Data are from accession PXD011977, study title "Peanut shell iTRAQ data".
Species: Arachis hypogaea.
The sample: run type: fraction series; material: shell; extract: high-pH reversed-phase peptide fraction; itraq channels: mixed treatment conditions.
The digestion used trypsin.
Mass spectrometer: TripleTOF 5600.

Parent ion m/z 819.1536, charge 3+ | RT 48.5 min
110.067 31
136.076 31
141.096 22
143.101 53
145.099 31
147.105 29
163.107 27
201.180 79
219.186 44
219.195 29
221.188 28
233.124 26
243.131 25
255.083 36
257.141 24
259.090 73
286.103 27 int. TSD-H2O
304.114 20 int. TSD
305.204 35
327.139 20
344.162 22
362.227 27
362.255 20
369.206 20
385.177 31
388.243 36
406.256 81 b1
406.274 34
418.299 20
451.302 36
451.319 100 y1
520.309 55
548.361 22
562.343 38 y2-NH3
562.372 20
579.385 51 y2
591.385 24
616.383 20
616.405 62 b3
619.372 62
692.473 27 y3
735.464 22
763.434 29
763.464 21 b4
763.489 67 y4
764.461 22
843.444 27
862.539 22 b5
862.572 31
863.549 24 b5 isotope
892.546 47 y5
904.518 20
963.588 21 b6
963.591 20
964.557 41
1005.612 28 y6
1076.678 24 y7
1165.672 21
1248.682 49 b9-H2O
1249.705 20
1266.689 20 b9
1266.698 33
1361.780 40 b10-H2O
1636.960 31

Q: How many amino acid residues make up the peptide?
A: The peptide is 17 residues long.

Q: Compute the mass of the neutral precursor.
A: Taking the proton mass 1.00728 off the m/z and then multiplying by 3 gives 2454.439 Da.

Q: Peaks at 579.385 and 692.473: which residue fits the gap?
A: The gap amounts to 113.088; the matching residue is leucine or isoleucine (L/I) at residue mass 113.084.

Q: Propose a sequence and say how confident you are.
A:
1. (+304.21)-TPIFVTSDTLAIEALQK(+304.21) | very strong

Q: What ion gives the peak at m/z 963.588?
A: Peak at m/z 963.588, assigned b6: the first 6 residues (TPIFVT), charge 1+.